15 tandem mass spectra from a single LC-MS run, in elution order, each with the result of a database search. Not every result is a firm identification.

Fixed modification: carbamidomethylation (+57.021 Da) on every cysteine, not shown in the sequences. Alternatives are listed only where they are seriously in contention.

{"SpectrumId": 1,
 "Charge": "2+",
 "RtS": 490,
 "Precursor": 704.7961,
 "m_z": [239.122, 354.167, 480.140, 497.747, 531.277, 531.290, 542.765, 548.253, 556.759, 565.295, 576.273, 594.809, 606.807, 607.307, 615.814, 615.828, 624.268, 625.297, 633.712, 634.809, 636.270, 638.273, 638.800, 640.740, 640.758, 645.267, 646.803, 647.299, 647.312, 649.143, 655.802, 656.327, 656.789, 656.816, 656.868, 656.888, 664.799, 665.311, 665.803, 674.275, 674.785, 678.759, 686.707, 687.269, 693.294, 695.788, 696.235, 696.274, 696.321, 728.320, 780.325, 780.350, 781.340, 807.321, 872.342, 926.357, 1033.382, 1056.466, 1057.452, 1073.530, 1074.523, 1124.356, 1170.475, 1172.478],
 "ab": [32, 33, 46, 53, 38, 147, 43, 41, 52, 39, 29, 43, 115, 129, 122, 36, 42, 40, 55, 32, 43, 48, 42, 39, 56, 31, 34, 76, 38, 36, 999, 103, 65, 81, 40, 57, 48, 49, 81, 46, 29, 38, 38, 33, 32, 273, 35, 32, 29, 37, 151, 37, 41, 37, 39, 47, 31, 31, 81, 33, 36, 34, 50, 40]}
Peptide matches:
1. HTNPSSSS(ph)PGTRT (85%)
2. HTNPSSS(ph)SPGTRT (10%)
Precursor mass error: -0.2 ppm
Backbone bonds with an ion: 6 of 12
Protein: Transforming growth factor-beta receptor-associated protein 1 (TGFBRAP1, Q8WUH2)
Peak identities under the best match: y5 at 531.290, b6 at 624.268, y12(2+) at 636.270, b12(2+) at 645.267, prec-H3PO4(2+) at 655.802, b7-H2O at 693.294, prec-H2O(2+) at 695.788, prec-NH3(2+) at 696.274, b8-H3PO4 at 780.325, y8 at 872.342, y11 at 1170.475

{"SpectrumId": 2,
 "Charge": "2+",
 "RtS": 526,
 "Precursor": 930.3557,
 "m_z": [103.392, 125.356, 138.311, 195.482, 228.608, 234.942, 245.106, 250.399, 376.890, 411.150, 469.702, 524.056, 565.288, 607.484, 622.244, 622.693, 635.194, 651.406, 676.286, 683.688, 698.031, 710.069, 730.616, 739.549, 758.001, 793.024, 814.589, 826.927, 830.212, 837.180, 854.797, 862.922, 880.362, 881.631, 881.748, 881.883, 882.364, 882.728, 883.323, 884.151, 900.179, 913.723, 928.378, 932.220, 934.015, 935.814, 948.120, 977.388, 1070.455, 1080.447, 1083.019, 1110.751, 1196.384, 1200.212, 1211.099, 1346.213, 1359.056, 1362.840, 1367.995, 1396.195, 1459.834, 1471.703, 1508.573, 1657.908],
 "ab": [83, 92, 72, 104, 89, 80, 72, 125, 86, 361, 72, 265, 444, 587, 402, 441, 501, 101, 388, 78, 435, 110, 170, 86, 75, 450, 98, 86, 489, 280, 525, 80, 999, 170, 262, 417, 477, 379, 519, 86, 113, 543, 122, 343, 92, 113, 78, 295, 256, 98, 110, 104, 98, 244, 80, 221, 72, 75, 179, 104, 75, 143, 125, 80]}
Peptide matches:
1. KGSGS(ph)EQEGEDEEGGER (35%)
2. KGS(ph)GSEQEGEDEEGGER (20%)
Peak identities under the best match: y6 at 676.286, b8 at 883.323, y9 at 977.388

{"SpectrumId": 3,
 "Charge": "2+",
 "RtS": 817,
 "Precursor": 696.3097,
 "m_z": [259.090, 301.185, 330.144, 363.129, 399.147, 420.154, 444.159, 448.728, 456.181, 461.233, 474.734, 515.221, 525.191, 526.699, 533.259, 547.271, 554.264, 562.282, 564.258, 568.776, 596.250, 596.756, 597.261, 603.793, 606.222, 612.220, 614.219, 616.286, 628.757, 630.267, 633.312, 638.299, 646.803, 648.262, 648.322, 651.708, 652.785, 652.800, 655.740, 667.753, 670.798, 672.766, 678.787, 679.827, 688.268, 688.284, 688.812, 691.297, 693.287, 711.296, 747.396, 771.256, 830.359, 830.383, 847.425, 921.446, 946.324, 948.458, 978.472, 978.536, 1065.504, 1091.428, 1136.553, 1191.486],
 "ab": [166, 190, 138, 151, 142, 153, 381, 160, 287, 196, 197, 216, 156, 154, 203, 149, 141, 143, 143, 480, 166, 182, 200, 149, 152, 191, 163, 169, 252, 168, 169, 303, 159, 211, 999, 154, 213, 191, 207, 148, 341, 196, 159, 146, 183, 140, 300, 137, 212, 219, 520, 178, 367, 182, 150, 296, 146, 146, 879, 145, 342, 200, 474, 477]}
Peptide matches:
1. SLY(ph)TDESSKPGK (90%)
Precursor mass error: +2.2 ppm
Backbone bonds with an ion: 5 of 11
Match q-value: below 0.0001
Protein: Nucleolar and spindle-associated protein 1 (NUSAP1, Q9BXS6)
Peak identities: y3 at 301.185, b3 at 444.159, y9(2+) at 474.734, y10(2+) at 596.250, y10(2+) iso1 at 596.756, y10(2+) iso2 at 597.261, y11(2+) at 652.785, b6-H2O at 771.256, y8-NH3 at 830.383, y8 at 847.425, y9 at 948.458, b9 at 1091.428, y10 at 1191.486

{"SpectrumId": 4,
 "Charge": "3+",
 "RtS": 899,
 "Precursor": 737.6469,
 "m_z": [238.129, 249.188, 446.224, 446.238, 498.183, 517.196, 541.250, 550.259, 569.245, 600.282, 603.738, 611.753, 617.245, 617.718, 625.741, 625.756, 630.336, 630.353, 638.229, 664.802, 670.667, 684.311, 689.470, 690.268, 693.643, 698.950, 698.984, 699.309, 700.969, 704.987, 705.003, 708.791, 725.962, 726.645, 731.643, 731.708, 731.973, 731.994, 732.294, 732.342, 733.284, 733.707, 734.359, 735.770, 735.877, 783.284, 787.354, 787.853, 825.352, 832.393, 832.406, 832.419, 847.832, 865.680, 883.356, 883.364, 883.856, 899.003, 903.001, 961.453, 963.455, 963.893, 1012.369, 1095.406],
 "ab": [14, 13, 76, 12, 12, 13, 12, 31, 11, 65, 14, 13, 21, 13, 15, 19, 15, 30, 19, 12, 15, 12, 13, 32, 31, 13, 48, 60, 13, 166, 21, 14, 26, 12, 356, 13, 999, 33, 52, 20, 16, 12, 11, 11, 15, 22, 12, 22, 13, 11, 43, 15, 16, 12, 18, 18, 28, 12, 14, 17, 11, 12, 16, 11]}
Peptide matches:
1. QRGS(ph)ETGSETHESDLAPSDK (85%)
Precursor mass error: +2.9 ppm
Backbone bonds with an ion: 9 of 19
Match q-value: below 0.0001
Protein: Protein PRRC2A (PRRC2A, P48634)
Peak identities: y4 at 446.224, b9-NH3(2+) at 498.183, y10-NH3(2+) at 541.250, y11(2+) at 600.282, b11(2+) at 625.741, y6 at 630.353, b5 at 638.229, y12(2+) at 664.802, b12(2+) at 690.268, y13-H2O(2+) at 699.309, prec-H3PO4(3+) at 704.987, prec-H2O(3+) at 731.643, prec-NH3(3+) at 731.973, y15(2+) at 787.354, y15(2+) iso1 at 787.853, y8 at 832.406, b15(2+) at 847.832, b16(2+) at 883.356, b16(2+) iso1 at 883.856, y9 at 961.453, y18(2+) at 963.893, b9 at 1012.369, b10-H2O at 1095.406

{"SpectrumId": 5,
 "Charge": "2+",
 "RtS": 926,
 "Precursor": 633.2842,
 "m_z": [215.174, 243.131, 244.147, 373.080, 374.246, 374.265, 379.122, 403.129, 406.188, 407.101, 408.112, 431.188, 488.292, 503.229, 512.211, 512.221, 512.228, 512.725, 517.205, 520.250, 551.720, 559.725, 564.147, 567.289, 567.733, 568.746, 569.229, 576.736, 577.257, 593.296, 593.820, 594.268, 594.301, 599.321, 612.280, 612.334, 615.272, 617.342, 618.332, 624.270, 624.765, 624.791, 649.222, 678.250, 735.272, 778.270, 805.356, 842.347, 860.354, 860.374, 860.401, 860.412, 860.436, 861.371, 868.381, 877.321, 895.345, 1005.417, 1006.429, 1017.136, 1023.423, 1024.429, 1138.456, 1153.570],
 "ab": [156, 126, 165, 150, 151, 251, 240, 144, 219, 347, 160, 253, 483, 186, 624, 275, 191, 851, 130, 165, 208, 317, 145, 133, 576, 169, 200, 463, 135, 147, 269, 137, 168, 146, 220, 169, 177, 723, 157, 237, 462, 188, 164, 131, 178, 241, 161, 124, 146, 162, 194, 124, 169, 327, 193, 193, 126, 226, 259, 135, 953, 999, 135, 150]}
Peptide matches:
1. LEYY(ph)ENARK (98%)
Precursor mass error: +3.9 ppm
Backbone bonds with an ion: 6 of 8
Protein: Insulin receptor substrate 4 (IRS4, O14654)
Peak identities: b2 at 243.131, y3 at 374.246, b3 at 406.188, y4 at 488.292, y7(2+) at 512.221, b8-NH3(2+) at 551.720, y8-H2O(2+) at 567.733, y8(2+) at 576.736, y5-H2O at 599.321, y5 at 617.342, prec-H2O(2+) at 624.270, prec-NH3(2+) at 624.765, b4 at 649.222, b5 at 778.270, y6-H2O at 842.347, y6 at 860.374, y7-H2O at 1005.417, y7-H2O iso1 at 1006.429, y7 at 1023.423, y7 iso1 at 1024.429

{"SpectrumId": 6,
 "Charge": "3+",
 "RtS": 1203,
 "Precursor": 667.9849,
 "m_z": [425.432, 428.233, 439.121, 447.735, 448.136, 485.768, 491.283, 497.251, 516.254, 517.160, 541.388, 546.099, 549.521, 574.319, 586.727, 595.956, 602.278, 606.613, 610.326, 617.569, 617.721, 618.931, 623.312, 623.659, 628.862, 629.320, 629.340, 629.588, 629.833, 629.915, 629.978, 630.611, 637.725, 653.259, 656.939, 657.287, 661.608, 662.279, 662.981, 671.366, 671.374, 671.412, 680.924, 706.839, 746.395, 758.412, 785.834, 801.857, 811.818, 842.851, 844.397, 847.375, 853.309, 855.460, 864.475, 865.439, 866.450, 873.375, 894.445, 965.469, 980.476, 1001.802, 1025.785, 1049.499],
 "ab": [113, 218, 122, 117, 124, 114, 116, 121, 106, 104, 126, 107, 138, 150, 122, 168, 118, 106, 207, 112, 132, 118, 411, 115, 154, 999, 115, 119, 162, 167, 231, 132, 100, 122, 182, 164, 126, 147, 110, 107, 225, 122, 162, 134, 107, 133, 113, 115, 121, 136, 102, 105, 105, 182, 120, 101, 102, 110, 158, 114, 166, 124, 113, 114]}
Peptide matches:
1. VRQPEGPESS(ph)PSPAGAVEK (80%)
2. VRQPEGPES(ph)SPSPAGAVEK (10%)
Protein: Killer cell lectin-like receptor subfamily G member 2 (KLRG2, A4D1S0)
Peak identities under the best match: y9(2+) at 428.233, y6 at 574.319, b5 at 610.326, b12-H2O(2+) at 657.287, y7 at 671.374, b7-H2O at 746.395, y8 at 758.412, y9 at 855.460, b9 at 980.476, b10-H3PO4 at 1049.499

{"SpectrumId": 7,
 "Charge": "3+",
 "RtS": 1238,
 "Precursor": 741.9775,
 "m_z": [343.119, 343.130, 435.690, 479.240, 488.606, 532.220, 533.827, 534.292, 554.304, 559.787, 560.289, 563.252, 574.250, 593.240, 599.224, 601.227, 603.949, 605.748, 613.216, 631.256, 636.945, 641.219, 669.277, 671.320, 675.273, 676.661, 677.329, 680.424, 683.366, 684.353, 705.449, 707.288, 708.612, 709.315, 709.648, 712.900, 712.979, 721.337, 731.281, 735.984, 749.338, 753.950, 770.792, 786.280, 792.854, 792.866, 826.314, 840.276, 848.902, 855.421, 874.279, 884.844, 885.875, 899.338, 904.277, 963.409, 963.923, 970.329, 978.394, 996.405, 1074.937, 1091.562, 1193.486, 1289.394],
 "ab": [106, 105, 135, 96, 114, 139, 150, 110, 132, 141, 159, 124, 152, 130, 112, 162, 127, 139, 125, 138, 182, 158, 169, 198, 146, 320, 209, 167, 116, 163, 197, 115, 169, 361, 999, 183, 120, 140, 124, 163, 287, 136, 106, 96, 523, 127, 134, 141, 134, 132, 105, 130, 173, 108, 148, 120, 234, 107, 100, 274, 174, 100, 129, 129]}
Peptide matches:
1. MREDYDSVEQDGDEPGPQR at M+1 (10%)
2. SLSS(ph)GESGPGS(ph)PTHSHSLSPR (10%)
3. SLS(ph)SGESGPGS(ph)PTHSHSLSPR (10%)
4. SLSSGES(ph)GPGS(ph)PTHSHSLSPR (5%)
Peak identities under the best match: b4 at 532.220, y5 at 554.304, y11-NH3(2+) at 605.748, prec-NH3(3+) at 735.984, b13(2+) at 770.792, b14-H2O(2+) at 826.314, b8-H2O at 978.394, b8 at 996.405

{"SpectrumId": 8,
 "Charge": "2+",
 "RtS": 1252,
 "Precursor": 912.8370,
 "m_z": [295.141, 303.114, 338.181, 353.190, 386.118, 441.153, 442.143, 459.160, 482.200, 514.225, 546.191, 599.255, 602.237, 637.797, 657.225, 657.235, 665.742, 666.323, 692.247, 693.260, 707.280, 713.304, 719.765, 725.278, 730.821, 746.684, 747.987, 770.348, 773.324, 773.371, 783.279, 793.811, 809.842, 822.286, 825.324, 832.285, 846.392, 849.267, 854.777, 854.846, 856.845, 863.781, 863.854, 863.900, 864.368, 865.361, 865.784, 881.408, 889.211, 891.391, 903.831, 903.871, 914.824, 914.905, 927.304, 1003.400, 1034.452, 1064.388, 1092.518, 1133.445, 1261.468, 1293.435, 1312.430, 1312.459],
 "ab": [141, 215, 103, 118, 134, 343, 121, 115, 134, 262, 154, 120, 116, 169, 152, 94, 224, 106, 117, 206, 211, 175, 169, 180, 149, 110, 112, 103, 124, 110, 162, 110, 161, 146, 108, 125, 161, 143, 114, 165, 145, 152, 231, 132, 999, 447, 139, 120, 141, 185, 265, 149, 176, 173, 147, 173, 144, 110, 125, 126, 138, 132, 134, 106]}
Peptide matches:
1. AACSSSEEDDCVSLS(ph)K (50%)
2. AACSSSEEDDCVS(ph)LSK (35%)
Protein: Mitochondrial fission regulator 1-like (MTFR1L, Q9H019)
Peak identities under the best match: b3 at 303.114, b5-H2O at 459.160, y4 at 514.225, b6-H2O at 546.191, y11-H2O(2+) at 665.742, b7 at 693.260, y6 at 773.324, b8 at 822.286, prec-H3PO4(2+) at 863.854, prec-H2O(2+) at 903.831, y8 at 1003.400, y9-H3PO4 at 1034.452, y10 at 1261.468, b12-H2O at 1293.435

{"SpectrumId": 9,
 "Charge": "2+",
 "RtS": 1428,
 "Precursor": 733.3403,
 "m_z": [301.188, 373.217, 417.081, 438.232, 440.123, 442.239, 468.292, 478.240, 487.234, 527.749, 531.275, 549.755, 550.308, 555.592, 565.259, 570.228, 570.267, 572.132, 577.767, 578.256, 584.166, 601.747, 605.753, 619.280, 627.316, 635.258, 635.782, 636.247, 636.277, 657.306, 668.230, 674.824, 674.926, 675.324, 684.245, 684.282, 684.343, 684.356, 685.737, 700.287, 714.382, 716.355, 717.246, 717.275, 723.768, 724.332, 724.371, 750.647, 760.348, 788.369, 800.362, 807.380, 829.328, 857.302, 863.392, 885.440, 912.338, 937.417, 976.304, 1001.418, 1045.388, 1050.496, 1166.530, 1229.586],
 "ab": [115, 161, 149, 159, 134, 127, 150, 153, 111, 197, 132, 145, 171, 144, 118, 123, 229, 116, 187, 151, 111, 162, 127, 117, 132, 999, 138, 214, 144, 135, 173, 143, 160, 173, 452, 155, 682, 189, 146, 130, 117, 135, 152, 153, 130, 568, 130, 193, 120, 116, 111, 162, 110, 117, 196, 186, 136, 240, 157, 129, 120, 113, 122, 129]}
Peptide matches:
1. SAGEALGSSGT(ph)PPVR (50%)
2. SAGEALGS(ph)SGTPPVR (20%)
3. SAGEALGSS(ph)GTPPVR (15%)
Protein: Myocardin-related transcription factor A (MRTFA, Q969V6)
Peak identities under the best match: y4 at 468.292, prec-H3PO4(2+) at 684.343, prec-H2O(2+) at 724.332, b9 at 760.348, y9 at 937.417, y10 at 1050.496

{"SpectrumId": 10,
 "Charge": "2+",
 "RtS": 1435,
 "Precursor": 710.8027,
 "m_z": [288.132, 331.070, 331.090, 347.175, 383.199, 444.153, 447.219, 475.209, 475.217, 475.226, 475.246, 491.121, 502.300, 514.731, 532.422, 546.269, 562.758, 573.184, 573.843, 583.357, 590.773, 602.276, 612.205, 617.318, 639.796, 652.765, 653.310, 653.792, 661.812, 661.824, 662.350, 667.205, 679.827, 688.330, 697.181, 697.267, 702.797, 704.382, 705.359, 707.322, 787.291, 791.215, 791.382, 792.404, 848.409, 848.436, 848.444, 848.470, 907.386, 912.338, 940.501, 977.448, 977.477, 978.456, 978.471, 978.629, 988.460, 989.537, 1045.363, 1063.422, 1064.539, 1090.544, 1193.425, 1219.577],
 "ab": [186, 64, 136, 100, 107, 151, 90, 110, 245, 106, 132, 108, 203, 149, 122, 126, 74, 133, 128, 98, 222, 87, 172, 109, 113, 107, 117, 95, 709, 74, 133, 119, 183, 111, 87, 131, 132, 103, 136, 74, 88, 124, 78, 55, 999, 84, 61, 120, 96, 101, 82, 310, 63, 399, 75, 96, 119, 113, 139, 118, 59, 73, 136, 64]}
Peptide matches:
1. SY(ph)LEGSSDNQLK (65%)
2. S(ph)YLEGSSDNQLK (35%)
Protein: Probable ATP-dependent RNA helicase DDX20 (DDX20, Q9UHI6)
Peak identities under the best match: b2 at 331.070, b3 at 444.153, y4 at 502.300, b5-H2O at 612.205, y5 at 617.318, prec-H3PO4(2+) at 661.812, y7 at 791.382, y8 at 848.409, y9 at 977.448, y10 at 1090.544

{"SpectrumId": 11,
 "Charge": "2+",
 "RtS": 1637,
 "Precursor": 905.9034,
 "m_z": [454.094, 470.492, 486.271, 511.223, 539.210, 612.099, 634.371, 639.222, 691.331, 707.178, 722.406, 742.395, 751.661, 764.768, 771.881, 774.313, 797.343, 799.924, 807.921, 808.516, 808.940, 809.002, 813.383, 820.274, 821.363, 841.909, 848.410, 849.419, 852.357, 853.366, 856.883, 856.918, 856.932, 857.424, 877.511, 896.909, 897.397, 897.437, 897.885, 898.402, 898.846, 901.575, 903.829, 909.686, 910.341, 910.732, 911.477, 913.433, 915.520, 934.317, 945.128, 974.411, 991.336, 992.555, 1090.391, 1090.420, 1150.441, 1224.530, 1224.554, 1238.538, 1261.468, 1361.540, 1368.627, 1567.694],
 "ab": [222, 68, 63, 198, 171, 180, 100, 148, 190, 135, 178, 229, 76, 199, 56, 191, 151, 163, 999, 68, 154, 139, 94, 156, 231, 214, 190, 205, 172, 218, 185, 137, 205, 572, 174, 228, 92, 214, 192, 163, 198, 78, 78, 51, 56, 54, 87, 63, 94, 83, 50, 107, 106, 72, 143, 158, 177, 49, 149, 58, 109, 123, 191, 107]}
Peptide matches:
1. RS(ph)S(ph)SELNGVSTTSVVK (35%)
2. RSS(ph)S(ph)ELNGVSTTSVVK (30%)
3. RS(ph)SS(ph)ELNGVSTTSVVK (25%)
Protein: Endophilin-A3 (SH3GL3, Q99963)
Peak identities under the best match: y6 at 634.371, b5 at 707.178, b14-H2O(2+) at 774.313, b6 at 820.274, prec-H3PO4(2+) at 856.918, y9 at 877.511, prec-H2O(2+) at 896.909, prec-NH3(2+) at 897.397, b7 at 934.317, b8 at 991.336, b9 at 1090.391, b11-NH3 at 1261.468, b12-H2O at 1361.540

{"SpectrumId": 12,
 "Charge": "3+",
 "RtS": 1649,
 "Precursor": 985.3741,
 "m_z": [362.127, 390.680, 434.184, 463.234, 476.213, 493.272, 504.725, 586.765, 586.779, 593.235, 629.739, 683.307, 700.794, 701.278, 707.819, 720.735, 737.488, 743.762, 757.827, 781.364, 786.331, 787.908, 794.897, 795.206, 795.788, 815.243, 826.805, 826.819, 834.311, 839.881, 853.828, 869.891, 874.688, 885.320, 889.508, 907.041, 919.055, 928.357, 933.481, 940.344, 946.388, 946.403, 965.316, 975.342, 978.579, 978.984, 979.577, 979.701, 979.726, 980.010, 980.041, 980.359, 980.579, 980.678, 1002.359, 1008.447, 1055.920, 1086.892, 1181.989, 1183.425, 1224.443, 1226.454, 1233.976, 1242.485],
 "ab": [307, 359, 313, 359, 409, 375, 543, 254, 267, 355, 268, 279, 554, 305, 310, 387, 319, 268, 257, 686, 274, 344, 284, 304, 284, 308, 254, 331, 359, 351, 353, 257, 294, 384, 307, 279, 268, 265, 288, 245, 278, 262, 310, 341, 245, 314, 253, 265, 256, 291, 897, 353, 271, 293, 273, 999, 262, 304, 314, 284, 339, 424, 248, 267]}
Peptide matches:
1. GGGGYGGSGDGYNGFGNDGGY(ph)GGGGPGYSGGSR (30%)
2. GGGGYGGSGDGY(ph)NGFGNDGGYGGGGPGYSGGSR (15%)
3. GGGGY(ph)GGSGDGYNGFGNDGGYGGGGPGYSGGSR (10%)
Peak identities under the best match: y8(2+) at 390.680, y5 at 463.234, y11(2+) at 476.213, y12(2+) at 504.725, b8 at 593.235, y7 at 683.307, y20(2+) at 928.357, prec-NH3(3+) at 979.701, prec-NH3(3+) iso1 at 980.041, y12 at 1008.447, y23-NH3(2+) at 1086.892

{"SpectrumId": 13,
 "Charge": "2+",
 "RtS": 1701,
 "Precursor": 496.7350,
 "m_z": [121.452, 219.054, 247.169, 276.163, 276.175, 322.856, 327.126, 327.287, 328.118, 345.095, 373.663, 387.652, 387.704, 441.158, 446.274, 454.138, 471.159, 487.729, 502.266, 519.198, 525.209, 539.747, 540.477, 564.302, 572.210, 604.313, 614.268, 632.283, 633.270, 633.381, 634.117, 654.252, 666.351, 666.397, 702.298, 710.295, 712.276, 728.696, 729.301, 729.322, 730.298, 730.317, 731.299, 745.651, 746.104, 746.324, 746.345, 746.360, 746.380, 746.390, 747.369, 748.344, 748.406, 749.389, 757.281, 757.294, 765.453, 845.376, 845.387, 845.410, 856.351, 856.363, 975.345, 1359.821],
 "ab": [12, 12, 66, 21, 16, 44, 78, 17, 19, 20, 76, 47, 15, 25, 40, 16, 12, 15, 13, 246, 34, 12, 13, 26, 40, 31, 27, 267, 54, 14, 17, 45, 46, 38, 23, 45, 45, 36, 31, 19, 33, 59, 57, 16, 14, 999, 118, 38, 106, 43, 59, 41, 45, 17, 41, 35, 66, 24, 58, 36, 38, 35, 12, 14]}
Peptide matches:
1. FVNLY(ph)TR (99%)
Precursor mass error: +2.6 ppm
Backbone bonds with an ion: 5 of 6
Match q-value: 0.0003
Protein: Activating signal cointegrator 1 (TRIP4, Q15650)
Peak identities: y2 at 276.163, y5(2+) at 373.663, prec-H2O(2+) at 487.729, y3 at 519.198, NLY(ph)T internal at 572.210, y4-H2O at 614.268, y4 at 632.283, y5-NH3 at 729.301, y5 at 746.324, y6 at 845.387

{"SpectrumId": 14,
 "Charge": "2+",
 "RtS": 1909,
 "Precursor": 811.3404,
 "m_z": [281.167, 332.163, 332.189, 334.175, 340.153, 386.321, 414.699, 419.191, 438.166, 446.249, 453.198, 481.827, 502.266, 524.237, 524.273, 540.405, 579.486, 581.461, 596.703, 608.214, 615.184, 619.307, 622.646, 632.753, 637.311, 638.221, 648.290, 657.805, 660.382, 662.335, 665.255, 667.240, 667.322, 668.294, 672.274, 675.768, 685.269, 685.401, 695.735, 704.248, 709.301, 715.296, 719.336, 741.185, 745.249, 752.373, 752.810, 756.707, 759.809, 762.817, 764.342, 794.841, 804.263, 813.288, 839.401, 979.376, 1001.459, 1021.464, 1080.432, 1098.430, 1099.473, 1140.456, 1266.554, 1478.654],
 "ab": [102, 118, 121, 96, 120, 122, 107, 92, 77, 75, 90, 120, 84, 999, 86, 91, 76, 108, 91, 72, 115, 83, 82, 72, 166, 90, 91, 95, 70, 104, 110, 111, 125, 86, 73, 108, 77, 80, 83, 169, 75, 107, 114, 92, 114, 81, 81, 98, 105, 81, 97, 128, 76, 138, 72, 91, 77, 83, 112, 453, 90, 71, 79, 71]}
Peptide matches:
1. KQSES(ph)EDTLPSFSS (45%)
2. KQS(ph)ESEDTLPSFSS (30%)
3. KQSESEDT(ph)LPSFSS (10%)
Protein: Pleckstrin homology domain-containing family A member 3 (PLEKHA3, Q9HB20)
Peak identities under the best match: y3 at 340.153, PSFS internal at 419.191, y5 at 524.237, y6-H2O at 619.307, b11-H2O(2+) at 632.753, y6 at 637.311, b12(2+) at 715.296, b9-H2O at 1080.432, b9 at 1098.430

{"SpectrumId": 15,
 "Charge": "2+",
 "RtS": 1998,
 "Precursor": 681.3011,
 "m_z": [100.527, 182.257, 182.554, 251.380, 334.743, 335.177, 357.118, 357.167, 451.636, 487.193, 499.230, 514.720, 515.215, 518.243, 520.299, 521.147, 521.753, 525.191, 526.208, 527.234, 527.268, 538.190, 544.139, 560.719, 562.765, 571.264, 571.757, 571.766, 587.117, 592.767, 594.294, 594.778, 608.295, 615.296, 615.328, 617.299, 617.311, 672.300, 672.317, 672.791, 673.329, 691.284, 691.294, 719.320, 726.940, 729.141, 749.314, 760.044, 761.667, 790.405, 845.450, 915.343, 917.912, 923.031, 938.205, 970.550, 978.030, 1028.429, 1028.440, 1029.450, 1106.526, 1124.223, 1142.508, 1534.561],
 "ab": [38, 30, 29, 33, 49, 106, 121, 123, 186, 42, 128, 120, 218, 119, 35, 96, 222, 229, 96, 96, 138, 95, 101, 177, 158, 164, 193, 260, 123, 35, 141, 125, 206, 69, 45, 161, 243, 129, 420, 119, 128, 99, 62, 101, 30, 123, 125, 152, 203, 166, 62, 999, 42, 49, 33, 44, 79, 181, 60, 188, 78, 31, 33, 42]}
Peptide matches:
1. GYLLY(ph)GPPGCGK (99%)
Precursor mass error: -0.8 ppm
Backbone bonds with an ion: 6 of 11
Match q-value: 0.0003
Protein: Mitochondrial chaperone BCS1 (BCS1L, Q9Y276)
Peak identities: y9(2+) at 514.720, y5 at 518.243, y10(2+) at 571.264, y6 at 615.296, prec-H2O(2+) at 672.300, y7 at 672.317, prec-NH3(2+) at 672.791, y8 at 915.343, y9 at 1028.429

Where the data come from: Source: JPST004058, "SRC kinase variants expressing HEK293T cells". The origin of the sample is Homo sapiens. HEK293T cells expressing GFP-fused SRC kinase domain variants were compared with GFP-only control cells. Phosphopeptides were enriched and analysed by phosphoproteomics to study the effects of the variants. Recorded for this sample: strain: HEK293T; material: cell lysate; extract: TiO2 phosphopeptide enrichment. The protease used was trypsin.